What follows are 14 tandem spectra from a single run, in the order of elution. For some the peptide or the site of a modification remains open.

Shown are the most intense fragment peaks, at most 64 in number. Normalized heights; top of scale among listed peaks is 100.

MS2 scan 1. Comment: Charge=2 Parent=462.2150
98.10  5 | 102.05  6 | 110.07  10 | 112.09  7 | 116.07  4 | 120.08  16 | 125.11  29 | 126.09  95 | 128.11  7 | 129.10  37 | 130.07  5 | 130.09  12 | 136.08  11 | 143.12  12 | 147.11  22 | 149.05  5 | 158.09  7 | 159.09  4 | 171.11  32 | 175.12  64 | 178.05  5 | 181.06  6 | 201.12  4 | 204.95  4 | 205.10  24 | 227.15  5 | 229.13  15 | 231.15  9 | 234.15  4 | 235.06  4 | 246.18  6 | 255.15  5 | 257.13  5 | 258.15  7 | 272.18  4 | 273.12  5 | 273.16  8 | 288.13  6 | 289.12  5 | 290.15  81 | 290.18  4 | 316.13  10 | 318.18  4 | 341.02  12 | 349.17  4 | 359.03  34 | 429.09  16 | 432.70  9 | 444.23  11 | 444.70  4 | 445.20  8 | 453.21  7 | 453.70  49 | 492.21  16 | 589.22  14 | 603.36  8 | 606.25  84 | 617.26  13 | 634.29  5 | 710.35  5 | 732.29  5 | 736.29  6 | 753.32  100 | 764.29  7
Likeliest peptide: (ac)-KFNSDDR (90%)
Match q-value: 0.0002
What each peak is:
m/z 753.32: y6
m/z 606.25: y5
m/z 290.15: y2
m/z 175.12: y1
m/z 453.70: precursor-NH3++
m/z 171.11: b1
m/z 120.08: imm(F)
m/z 492.21: y4
m/z 589.22: y5-NH3
m/z 617.26: b5-NH3
m/z 143.12: a1
m/z 453.21: precursor-H2O++
m/z 158.09: y1-NH3
m/z 112.09: imm(R-NH3)
m/z 736.29: y6-NH3
m/z 634.29: b5
m/z 732.29: b6-NH3
m/z 273.12: y2-NH3
m/z 290.18: a2
m/z 318.18: b2

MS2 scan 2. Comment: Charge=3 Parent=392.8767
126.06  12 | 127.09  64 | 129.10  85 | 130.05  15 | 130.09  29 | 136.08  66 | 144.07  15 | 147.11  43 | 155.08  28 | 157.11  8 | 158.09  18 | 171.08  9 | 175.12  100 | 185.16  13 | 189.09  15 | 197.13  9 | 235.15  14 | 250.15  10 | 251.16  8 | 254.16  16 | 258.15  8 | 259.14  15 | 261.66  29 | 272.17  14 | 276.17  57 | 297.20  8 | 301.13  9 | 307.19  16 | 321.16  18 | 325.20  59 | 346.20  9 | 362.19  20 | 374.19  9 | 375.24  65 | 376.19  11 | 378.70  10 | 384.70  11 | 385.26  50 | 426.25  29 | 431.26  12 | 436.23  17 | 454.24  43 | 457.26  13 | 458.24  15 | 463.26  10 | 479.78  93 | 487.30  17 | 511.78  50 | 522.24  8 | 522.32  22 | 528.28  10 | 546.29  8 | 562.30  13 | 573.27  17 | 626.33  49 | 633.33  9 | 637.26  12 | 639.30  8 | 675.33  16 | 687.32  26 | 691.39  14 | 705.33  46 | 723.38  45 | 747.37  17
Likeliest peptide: RPAEPD(-h2o)GPVTR (85%)
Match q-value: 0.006
What each peak is:
m/z 175.12: y1
m/z 375.24: y3
m/z 325.20: b3
m/z 276.17: y2
m/z 626.33: y6
m/z 705.33: b7
m/z 723.38: y7
m/z 454.24: b4
m/z 426.25: a4
m/z 687.32: b7-H2O
m/z 362.19: y7++
m/z 158.09: y1-NH3
m/z 436.23: b4-H2O
m/z 307.19: b3-H2O
m/z 254.16: b2
m/z 259.14: y2-NH3
m/z 297.20: a3
m/z 157.11: y1-H2O

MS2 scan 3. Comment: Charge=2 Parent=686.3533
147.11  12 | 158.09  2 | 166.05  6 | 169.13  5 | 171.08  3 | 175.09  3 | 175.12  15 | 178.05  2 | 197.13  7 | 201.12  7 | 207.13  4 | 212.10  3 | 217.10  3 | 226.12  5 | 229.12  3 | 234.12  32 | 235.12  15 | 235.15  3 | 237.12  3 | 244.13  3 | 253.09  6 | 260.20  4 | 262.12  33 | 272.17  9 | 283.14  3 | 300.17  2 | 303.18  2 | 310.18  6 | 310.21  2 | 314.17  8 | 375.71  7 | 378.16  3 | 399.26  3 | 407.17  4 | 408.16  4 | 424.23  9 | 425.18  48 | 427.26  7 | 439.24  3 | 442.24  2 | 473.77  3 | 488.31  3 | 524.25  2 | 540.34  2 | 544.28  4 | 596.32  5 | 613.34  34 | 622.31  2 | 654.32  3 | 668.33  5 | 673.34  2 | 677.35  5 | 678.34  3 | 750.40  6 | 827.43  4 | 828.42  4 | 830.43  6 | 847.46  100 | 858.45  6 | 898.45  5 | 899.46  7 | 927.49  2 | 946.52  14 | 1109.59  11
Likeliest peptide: NFYVPHPNVQR selected as M+1 (99%)
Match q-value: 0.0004
What each peak is:
m/z 847.46: y7
m/z 425.18: b3
m/z 613.34: y5
m/z 262.12: b2
m/z 234.12: a2
m/z 235.12: internal-PH
m/z 175.12: y1
m/z 946.52: y8
m/z 1109.59: y9
m/z 424.23: y7++
m/z 375.71: y6++
m/z 197.13: internal-VP
m/z 750.40: y6
m/z 830.43: y7-NH3
m/z 677.35: precursor-NH3++
m/z 169.13: internal-VP-CO
m/z 596.32: y5-NH3
m/z 407.17: b3-H2O
m/z 207.13: internal-PH-CO
m/z 408.16: b3-NH3
m/z 212.10: internal-PN
m/z 473.77: y8++
m/z 158.09: y1-NH3
m/z 524.25: b4
m/z 673.34: internal-PHPNVQ
m/z 303.18: y2

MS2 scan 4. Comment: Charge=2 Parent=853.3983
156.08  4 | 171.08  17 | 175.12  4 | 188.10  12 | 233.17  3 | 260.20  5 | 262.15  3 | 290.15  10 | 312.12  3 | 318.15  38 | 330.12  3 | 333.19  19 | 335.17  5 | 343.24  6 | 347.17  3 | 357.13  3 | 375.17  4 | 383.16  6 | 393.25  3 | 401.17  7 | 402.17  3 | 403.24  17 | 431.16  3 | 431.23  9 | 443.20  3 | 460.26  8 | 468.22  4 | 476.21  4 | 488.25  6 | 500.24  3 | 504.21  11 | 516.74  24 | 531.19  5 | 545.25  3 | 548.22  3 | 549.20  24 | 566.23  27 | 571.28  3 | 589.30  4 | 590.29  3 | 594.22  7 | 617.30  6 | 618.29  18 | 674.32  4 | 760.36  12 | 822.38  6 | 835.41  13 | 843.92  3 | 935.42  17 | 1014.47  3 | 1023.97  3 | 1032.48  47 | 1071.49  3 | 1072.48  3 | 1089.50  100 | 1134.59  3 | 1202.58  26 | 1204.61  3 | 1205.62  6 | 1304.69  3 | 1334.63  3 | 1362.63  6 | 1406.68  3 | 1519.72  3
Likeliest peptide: GEP(ox)GFIGPP(ox)GFP(ox)GDTGR (75%)
What each peak is:
m/z 1089.50: y11
m/z 1032.48: y10
m/z 318.15: internal-P(ox)GF
m/z 1202.58: y12
m/z 516.74: y10++
m/z 333.19: y3
m/z 618.29: y6
m/z 935.42: y9
m/z 171.08: internal-P(ox)G
m/z 760.36: y15++
m/z 504.21: b5
m/z 431.23: internal-P(ox)GFI
m/z 488.25: internal-P(ox)GFIG
m/z 822.38: y8
m/z 617.30: b6
m/z 375.17: internal-GFP(ox)G
m/z 476.21: a5
m/z 589.30: a6
m/z 674.32: b7
m/z 175.12: y1
m/z 468.22: y9++
m/z 1072.48: y11-NH3
m/z 1014.47: y10-H2O
m/z 545.25: y11++
m/z 1071.49: y11-H2O
m/z 1519.72: y15
m/z 1406.68: y14

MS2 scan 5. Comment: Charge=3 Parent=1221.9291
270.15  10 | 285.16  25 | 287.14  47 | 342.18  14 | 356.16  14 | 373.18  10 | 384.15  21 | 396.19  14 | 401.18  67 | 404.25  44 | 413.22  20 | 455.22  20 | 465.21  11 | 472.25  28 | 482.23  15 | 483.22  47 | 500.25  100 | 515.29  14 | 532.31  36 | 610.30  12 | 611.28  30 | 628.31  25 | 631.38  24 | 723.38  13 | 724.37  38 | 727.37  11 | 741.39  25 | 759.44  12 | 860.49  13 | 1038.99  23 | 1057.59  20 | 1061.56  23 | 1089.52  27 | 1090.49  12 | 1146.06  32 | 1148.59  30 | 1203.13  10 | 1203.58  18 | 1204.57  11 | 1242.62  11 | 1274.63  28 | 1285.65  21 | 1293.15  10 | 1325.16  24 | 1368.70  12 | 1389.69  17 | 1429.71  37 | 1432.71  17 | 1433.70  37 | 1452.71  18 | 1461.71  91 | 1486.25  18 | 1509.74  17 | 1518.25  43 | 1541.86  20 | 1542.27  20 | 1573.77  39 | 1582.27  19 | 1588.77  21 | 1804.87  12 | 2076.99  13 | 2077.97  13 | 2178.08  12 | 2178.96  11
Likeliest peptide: SQANVQLGSETGSILTGSQSEGVM(ox)HSSNTQVQGSLK selected as M+1 (98%)
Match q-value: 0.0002
What each peak is:
m/z 500.25: b5
m/z 1461.71: y29++
m/z 401.18: b4
m/z 287.14: b3
m/z 483.22: b5-NH3
m/z 404.25: y4
m/z 1518.25: y30++
m/z 1573.77: y31-NH3++
m/z 724.37: b7-NH3
m/z 1433.70: y13 isotope
m/z 532.31: y5
m/z 1146.06: y22++
m/z 611.28: b6-NH3
m/z 1148.59: y11
m/z 1274.63: y25++
m/z 472.25: a5
m/z 1089.52: y21++
m/z 741.39: b7
m/z 285.16: internal-ANV
m/z 628.31: b6
m/z 1325.16: y26++
m/z 631.38: y6
m/z 1038.99: y20++
m/z 1061.56: y10
m/z 384.15: b4-NH3
m/z 1588.77: y15
m/z 1285.65: y12
m/z 413.22: internal-QANV
m/z 1582.27: y31++
m/z 1452.71: y29-H2O++
m/z 1486.25: y30-CH4SO++
m/z 1389.69: y27++
m/z 1432.71: y13
m/z 1509.74: y30-NH3++
m/z 482.23: b5-H2O
m/z 515.29: y5-NH3
m/z 2076.99: y20
m/z 723.38: b7-H2O
m/z 860.49: y8
m/z 1804.87: y17
m/z 759.44: y7
m/z 610.30: b6-H2O
m/z 1368.70: y13-CH4SO
m/z 1293.15: y26-CH4SO++

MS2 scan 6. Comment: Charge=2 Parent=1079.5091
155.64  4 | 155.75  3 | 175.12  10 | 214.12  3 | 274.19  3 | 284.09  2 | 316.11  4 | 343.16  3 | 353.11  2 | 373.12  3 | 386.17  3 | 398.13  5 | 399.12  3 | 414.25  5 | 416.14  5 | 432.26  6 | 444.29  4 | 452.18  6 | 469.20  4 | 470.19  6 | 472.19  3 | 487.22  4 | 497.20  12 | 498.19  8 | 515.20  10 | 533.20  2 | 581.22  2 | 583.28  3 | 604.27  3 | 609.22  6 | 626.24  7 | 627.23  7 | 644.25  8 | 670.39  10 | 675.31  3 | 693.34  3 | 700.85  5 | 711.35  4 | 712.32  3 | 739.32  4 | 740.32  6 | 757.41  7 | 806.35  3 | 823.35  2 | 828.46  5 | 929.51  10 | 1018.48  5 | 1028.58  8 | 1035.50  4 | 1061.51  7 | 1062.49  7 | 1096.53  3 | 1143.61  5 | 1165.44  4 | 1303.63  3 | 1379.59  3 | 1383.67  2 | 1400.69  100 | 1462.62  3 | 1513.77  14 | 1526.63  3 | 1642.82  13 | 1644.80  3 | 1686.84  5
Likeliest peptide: EGDNVELPC(cam)DVTASPEAVVR selected as M+1 (99%)
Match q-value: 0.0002
What each peak is:
m/z 1400.69: y13
m/z 1513.77: y14
m/z 1642.82: y15
m/z 497.20: b5-H2O
m/z 175.12: y1
m/z 929.51: y9
m/z 670.39: y6
m/z 1028.58: y10
m/z 644.25: b6
m/z 498.19: b5-NH3
m/z 626.24: b6-H2O
m/z 627.23: b6-NH3
m/z 740.32: b7-NH3
m/z 416.14: b4
m/z 1143.61: y11
m/z 398.13: b4-H2O
m/z 700.85: y13++
m/z 828.46: y8
m/z 739.32: b7-H2O
m/z 444.29: y4
m/z 472.19: internal-PC(cam)DV
m/z 1303.63: y12
m/z 399.12: b4-NH3
m/z 214.12: internal-NV
m/z 373.12: internal-PC(cam)D
m/z 343.16: internal-NVE
m/z 274.19: y2
m/z 386.17: internal-GDNV
m/z 284.09: b3-H2O
m/z 1383.67: y13-NH3

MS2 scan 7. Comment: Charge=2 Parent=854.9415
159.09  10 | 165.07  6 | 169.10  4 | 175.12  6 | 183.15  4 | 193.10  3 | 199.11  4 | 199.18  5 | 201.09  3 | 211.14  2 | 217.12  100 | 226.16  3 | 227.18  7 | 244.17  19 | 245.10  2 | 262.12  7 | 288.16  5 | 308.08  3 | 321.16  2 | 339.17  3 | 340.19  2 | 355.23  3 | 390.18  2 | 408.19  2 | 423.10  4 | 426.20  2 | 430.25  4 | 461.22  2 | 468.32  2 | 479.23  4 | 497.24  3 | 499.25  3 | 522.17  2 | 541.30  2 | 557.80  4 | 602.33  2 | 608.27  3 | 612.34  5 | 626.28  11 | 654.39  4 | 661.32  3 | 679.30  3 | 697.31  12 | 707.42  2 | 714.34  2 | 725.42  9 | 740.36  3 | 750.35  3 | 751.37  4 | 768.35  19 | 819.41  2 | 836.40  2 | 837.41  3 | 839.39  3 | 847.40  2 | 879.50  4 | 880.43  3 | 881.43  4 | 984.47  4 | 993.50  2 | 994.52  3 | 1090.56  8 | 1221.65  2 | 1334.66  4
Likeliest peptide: LLLGAGEAPGPSSAEAAPT (90%)
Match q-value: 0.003
What each peak is:
m/z 217.12: y2
m/z 725.42: b8
m/z 227.18: b2
m/z 199.18: a2
m/z 288.16: y3
m/z 654.39: b7
m/z 199.11: y2-H2O
m/z 984.47: y11
m/z 879.50: b10
m/z 355.23: internal-LLGA
m/z 339.17: internal-PGPS
m/z 497.24: internal-PGPSSA
m/z 468.32: b5
m/z 707.42: b8-H2O
m/z 1221.65: b14
m/z 426.20: internal-PGPSS

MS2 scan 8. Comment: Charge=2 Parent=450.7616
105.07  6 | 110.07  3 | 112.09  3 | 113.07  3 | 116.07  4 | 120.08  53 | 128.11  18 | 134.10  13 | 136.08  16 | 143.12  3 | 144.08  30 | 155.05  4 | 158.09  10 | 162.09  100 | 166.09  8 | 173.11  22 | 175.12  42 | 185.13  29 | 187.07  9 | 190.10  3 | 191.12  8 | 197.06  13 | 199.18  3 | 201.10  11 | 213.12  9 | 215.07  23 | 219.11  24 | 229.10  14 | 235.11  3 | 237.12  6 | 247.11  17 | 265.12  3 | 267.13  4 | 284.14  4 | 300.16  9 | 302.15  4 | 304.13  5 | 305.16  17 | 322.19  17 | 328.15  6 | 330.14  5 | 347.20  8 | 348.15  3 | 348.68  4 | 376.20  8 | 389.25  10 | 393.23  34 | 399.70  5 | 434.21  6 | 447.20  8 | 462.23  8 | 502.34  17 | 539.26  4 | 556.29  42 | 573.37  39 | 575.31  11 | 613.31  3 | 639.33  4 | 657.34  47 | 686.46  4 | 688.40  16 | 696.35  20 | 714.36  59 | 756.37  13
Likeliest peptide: (ac)-DGLALTLR (65%)
What each peak is:
m/z 175.12: y1
m/z 573.37: y5
m/z 215.07: b2
m/z 502.34: y4
m/z 197.06: b2-H2O
m/z 158.09: y1-NH3
m/z 389.25: y3
m/z 187.07: a2
m/z 300.16: a3
m/z 328.15: b3
m/z 686.46: y6
m/z 112.09: imm(R-NH3)

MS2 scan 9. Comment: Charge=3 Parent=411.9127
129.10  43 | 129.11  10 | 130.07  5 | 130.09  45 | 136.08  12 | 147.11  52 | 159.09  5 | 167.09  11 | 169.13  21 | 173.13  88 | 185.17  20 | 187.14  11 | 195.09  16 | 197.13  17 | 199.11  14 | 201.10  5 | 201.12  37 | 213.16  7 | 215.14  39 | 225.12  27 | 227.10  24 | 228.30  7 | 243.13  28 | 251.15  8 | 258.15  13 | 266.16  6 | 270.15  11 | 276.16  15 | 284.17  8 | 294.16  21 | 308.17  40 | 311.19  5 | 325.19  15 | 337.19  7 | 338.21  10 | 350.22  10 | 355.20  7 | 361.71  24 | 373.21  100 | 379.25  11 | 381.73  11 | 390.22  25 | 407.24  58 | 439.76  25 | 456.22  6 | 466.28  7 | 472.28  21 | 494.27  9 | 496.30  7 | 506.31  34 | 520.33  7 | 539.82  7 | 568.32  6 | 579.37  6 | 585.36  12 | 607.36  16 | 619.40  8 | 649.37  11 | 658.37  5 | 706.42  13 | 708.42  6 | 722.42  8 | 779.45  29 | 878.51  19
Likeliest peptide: (ac)-LSIVGHLVPEK (85%)
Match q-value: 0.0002
What each peak is:
m/z 373.21: y3
m/z 173.13: internal-SI-CO
m/z 407.24: internal-IVGH
m/z 147.11: y1
m/z 130.09: y1-NH3
m/z 129.10: y1-H2O
m/z 308.17: internal-GHL
m/z 215.14: a2
m/z 201.12: internal-SI
m/z 779.45: y7
m/z 243.13: b2
m/z 225.12: b2-H2O
m/z 390.22: y7++
m/z 439.76: y8++
m/z 361.71: y6++
m/z 227.10: internal-PE
m/z 294.16: internal-VGH
m/z 169.13: internal-VP-CO
m/z 472.28: y4
m/z 185.17: internal-IV-CO
m/z 878.51: y8
m/z 197.13: internal-VP
m/z 195.09: internal-GH
m/z 325.19: b6++
m/z 276.16: y2
m/z 199.11: internal-PE-CO
m/z 258.15: y2-H2O
m/z 585.36: y5
m/z 381.73: b7++
m/z 649.37: b6
m/z 167.09: internal-GH-CO
m/z 338.21: b3-H2O
m/z 350.22: internal-HLV
m/z 251.15: internal-HL
m/z 722.42: y6
m/z 355.20: y3-H2O
m/z 539.82: y10++
m/z 496.30: y9++
m/z 213.16: internal-IV
m/z 130.07: y2-NH3++

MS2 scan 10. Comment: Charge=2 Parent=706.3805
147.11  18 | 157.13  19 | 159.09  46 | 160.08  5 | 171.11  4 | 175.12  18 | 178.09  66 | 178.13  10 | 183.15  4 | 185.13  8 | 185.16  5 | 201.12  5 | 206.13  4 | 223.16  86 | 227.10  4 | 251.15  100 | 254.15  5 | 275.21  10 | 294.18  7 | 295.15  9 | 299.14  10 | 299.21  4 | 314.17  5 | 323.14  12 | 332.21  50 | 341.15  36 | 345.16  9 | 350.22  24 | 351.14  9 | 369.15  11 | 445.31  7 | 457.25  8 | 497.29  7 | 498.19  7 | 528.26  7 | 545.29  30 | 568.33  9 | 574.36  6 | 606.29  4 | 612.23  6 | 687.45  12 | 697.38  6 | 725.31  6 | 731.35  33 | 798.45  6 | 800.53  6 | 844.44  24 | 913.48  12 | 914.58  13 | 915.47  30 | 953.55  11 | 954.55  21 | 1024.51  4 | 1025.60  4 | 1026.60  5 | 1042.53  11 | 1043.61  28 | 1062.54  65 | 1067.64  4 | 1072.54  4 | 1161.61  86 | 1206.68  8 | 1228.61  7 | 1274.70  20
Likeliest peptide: HLVFAIGEPCIGR (99%)
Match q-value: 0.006
What each peak is:
m/z 251.15: b2
m/z 1161.61: y11
m/z 223.16: a2
m/z 1062.54: y10
m/z 332.21: b3-H2O
m/z 731.35: y7
m/z 545.29: y5
m/z 350.22: b3
m/z 844.44: y8
m/z 1274.70: y12
m/z 157.13: internal-AI-CO
m/z 175.12: y1
m/z 568.33: b5
m/z 185.13: internal-AI
m/z 528.26: y5-NH3
m/z 497.29: b4
m/z 697.38: precursor-H2O++
m/z 171.11: internal-IG
m/z 227.10: internal-EP

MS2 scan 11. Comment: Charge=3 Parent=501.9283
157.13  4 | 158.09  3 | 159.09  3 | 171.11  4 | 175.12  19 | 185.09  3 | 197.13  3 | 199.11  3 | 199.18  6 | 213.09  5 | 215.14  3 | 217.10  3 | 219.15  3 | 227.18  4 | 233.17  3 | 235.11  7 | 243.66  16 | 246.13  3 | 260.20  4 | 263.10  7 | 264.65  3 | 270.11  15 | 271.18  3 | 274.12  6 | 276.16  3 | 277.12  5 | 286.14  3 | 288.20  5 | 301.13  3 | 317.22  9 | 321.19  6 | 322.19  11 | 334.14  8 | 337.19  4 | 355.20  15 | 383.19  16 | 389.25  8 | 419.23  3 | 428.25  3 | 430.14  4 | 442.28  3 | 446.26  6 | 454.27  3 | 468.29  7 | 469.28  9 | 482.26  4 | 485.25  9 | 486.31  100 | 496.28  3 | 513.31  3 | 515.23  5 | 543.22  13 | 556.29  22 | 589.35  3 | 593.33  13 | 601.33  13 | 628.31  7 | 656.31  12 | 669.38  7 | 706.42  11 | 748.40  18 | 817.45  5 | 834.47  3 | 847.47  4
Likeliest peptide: LC(cam)PDGLVFDPTIR selected as M+1 (99%)
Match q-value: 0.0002
What each peak is:
m/z 486.31: y4
m/z 175.12: y1
m/z 748.40: y6
m/z 383.19: internal-PDGL
m/z 243.66: y4++
m/z 270.11: internal-PDG
m/z 543.22: b5
m/z 601.33: y5
m/z 656.31: b6
m/z 469.28: y4-NH3
m/z 389.25: y3
m/z 263.10: internal-FD
m/z 468.29: y4-H2O
m/z 235.11: internal-FD-CO
m/z 628.31: a6
m/z 274.12: b2
m/z 515.23: a5
m/z 288.20: y2
m/z 213.09: internal-PD
m/z 171.11: internal-GL
m/z 482.26: internal-PDGLV
m/z 847.47: y7
m/z 430.14: internal-C(cam)PDG
m/z 271.18: y2-NH3
m/z 286.14: internal-DGL
m/z 197.13: internal-TI-H2O
m/z 215.14: internal-TI
m/z 246.13: a2
m/z 199.11: internal-PT
m/z 185.09: internal-PD-CO
m/z 158.09: y1-NH3

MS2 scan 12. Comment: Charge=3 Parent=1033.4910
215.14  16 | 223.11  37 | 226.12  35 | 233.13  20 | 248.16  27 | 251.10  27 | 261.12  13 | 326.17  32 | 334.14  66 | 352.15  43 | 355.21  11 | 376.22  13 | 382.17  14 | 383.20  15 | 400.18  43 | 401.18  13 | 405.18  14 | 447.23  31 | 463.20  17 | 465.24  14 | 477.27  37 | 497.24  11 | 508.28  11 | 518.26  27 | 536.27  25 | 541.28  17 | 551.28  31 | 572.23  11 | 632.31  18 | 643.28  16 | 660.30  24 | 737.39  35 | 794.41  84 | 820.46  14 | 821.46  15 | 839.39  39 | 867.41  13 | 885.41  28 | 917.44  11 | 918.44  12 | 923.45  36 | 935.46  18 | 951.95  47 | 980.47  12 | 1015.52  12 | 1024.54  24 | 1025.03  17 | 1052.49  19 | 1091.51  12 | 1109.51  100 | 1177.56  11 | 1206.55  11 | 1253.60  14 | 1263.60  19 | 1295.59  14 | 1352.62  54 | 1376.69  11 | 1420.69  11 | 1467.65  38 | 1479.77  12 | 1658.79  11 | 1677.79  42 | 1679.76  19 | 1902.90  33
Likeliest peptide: SYTLAPSTNPYPGAPIDGWGEEGPYTQTK selected as M+1 (99%)
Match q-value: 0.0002
What each peak is:
m/z 1109.51: y10
m/z 794.41: y7
m/z 334.14: b3-H2O
m/z 1352.62: y12
m/z 951.95: y18++
m/z 352.15: b3
m/z 400.18: internal-PSTN
m/z 1677.79: y15
m/z 839.39: y15++
m/z 1467.65: y13
m/z 223.11: a2
m/z 477.27: y4
m/z 923.45: y8
m/z 226.12: internal-PGA
m/z 737.39: y6
m/z 1902.90: y18
m/z 326.17: internal-PID
m/z 447.23: b4-H2O
m/z 551.28: internal-PGAPID
m/z 248.16: y2
m/z 518.26: b5-H2O
m/z 251.10: b2
m/z 536.27: b5
m/z 660.30: internal-PSTNPY
m/z 233.13: internal-PY-CO
m/z 1052.49: y9
m/z 215.14: internal-TL
m/z 465.24: b4
m/z 1295.59: y11
m/z 376.22: y3
m/z 261.12: internal-PY
m/z 1091.51: y10-H2O
m/z 918.44: b9-H2O isotope
m/z 917.44: b9-H2O
m/z 508.28: a5
m/z 1420.69: b14
m/z 1177.56: b11-H2O
m/z 497.24: internal-PSTNP

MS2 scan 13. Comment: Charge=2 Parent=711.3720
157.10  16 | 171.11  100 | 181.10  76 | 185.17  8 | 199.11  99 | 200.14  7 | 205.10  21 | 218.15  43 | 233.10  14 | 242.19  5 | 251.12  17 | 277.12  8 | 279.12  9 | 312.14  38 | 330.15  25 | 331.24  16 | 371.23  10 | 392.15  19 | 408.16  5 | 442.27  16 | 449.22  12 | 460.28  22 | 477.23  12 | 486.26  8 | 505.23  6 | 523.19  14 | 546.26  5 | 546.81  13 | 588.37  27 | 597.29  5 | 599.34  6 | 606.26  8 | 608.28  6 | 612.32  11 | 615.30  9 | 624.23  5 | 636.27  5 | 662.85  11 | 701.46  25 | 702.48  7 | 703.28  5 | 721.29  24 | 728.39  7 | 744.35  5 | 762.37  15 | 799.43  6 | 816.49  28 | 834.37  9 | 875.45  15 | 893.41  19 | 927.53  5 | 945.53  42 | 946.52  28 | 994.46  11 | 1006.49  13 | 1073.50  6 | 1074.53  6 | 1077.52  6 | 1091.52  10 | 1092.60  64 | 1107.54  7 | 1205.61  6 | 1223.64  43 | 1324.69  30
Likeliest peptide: PTMFEDIKEIAK (99%)
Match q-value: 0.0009
What each peak is:
m/z 171.11: a2
m/z 199.11: b2
m/z 181.10: b2-H2O
m/z 1092.60: y9
m/z 218.15: y2
m/z 1223.64: y10
m/z 945.53: y8
m/z 312.14: b3-H2O
m/z 1324.69: y11
m/z 816.49: y7
m/z 588.37: y5
m/z 701.46: y6
m/z 330.15: b3
m/z 721.29: b6
m/z 460.28: y4
m/z 205.10: internal-TM-CO
m/z 392.15: internal-FED
m/z 251.12: internal-MF-CO
m/z 331.24: y3
m/z 442.27: y4-H2O
m/z 523.19: internal-MFED
m/z 233.10: internal-TM
m/z 546.81: y9++
m/z 662.85: y11++
m/z 612.32: y10++
m/z 371.23: internal-IKE
m/z 1091.52: b9
m/z 279.12: internal-MF
m/z 834.37: b7
m/z 277.12: internal-FE
m/z 606.26: b5
m/z 486.26: internal-EDIK
m/z 200.14: y2-H2O
m/z 1073.50: b9-H2O
m/z 505.23: internal-FEDI
m/z 927.53: y8-H2O
m/z 242.19: internal-IK
m/z 546.26: b9++
m/z 408.16: internal-MFE
m/z 703.28: b6-H2O

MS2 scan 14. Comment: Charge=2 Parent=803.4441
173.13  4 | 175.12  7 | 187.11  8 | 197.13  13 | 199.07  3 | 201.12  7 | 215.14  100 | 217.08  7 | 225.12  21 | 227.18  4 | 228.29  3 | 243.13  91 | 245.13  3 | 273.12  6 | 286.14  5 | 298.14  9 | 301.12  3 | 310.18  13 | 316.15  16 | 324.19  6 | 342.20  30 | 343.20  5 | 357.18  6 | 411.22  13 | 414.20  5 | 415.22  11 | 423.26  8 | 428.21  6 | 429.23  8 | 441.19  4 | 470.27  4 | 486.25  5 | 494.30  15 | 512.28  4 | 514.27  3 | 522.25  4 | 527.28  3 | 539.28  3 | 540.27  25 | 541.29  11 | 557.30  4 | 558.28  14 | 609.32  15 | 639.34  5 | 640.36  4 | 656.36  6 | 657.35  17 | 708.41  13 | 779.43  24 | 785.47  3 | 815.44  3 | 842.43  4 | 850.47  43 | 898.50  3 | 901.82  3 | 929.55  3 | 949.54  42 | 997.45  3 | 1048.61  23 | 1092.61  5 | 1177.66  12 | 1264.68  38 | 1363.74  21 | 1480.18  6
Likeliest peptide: (ac)-SIVSEVVAAVDALYK (85%)
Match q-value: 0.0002
What each peak is:
m/z 215.14: a2
m/z 243.13: b2
m/z 850.47: y8
m/z 949.54: y9
m/z 1264.68: y12
m/z 342.20: b3
m/z 540.27: b5-H2O
m/z 779.43: y7
m/z 1048.61: y10
m/z 1363.74: y13
m/z 225.12: b2-H2O
m/z 657.35: b6
m/z 316.15: internal-VSE
m/z 494.30: y4
m/z 609.32: y5
m/z 558.28: b5
m/z 310.18: y2
m/z 708.41: y6
m/z 411.22: b4-H2O
m/z 1177.66: y11
m/z 415.22: internal-VSEV
m/z 298.14: internal-VSE-H2O
m/z 429.23: b4
m/z 423.26: y3
m/z 187.11: internal-VS
m/z 217.08: internal-SE
m/z 357.18: internal-AAVD
m/z 324.19: b3-H2O
m/z 639.34: b6-H2O
m/z 286.14: internal-AVD
m/z 199.07: internal-SE-H2O
m/z 898.50: b9

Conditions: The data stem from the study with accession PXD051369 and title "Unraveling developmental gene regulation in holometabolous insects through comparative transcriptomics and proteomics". The sample was prepared from Bombyx mori. Conditions of this sample: material: whole animal; time: pupa, day 3 post-pupation; stage: pupa. Proteolysis: trypsin. Instrument and fragmentation method: Orbitrap Exploris 480, HCD.